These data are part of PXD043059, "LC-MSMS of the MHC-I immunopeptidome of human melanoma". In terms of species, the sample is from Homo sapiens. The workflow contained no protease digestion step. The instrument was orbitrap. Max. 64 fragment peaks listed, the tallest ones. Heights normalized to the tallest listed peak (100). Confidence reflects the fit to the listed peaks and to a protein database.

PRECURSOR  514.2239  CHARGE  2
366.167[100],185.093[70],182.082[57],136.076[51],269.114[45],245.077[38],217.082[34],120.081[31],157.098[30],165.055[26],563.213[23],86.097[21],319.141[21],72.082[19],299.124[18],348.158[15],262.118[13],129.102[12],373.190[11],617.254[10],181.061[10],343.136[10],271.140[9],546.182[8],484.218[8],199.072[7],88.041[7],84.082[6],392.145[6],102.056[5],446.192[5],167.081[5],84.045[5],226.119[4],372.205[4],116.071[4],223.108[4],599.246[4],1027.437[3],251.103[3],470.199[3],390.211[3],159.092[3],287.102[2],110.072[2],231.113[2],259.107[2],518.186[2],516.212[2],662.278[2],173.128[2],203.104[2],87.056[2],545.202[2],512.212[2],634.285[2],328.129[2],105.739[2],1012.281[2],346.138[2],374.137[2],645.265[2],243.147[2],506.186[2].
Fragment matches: 182.082 (y1 +Y), 269.114 (y2 +S), 366.167 (y3 +P), 245.077 (b2 +DE), 392.145 (b3 +F), 506.186 (b4 +N), 563.213 (b5 +G), 662.278 (b6 +V), 251.103 (y2-H2O), 348.158 (y3-H2O), 374.137 (b3-H2O), 545.202 (b5-H2O), 546.182 (b5-NH3), 88.041 (a1), 217.082 (a2), 634.285 (a6), 1027.437 (prec), 129.102 (internal GV-CO), 157.098 (internal GV), 167.081 (internal PS-H2O), 185.093 (internal PS), 262.118 (internal FN), 271.140 (internal NGV), 319.141 (internal FNG), 72.082 (Imm-V), 84.045 (Imm-E-H2O), 87.056 (Imm-N), 102.056 (Imm-E), 120.081 (Imm-F), 136.076 (Imm-Y)
Suggested sequence: DEFNGVPSY - firm
Modified residues: none
Molecular formula: C46H62N10O17
Precursor error: +3.7 ppm
Share of listed intensity explained: 77%
Bonds covered: 7 of 8
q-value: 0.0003
Precursor neutral mass: 1026.433 Da
Residues the ladder does not order: D1-E2